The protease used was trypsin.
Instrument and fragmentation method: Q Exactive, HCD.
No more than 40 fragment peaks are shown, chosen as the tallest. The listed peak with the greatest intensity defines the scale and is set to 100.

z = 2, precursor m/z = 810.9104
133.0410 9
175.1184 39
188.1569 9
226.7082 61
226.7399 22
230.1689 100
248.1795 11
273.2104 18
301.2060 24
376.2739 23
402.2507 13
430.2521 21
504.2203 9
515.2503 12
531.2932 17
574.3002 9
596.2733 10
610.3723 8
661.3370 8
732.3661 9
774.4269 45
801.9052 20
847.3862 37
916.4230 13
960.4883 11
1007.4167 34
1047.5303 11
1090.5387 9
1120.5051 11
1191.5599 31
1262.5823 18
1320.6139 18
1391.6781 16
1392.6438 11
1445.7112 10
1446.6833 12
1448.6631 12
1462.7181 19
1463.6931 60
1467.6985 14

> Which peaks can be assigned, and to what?
133.04: imm C(cam), 175.12: y1, 230.17: whole tag, 273.21: a1, 301.21: b1, 402.25: a2, 430.25: b2, 515.25: y10-H2O++, 574.30: b4, 661.34: b5, 732.37: b6, 774.43: y7, 801.91: precursor-H2O++, 847.39: b7, 960.49: y9, 1007.42: b8, 1047.53: y10, 1120.51: b9, 1191.56: b10, 1262.58: b11, 1320.61: y13, 1446.68: b13

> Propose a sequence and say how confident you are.
[TMT6plex]-AEGSSADC[Carbamidomethyl]IAALAR, 0.99

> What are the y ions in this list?
y1, y7, y9, y10 and y13.

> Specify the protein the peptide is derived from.
Conserved oligomeric Golgi complex subunit 7 (COG7, Q9FGN0), residues 96 to 109 (not unique: other genes encoding it, 1).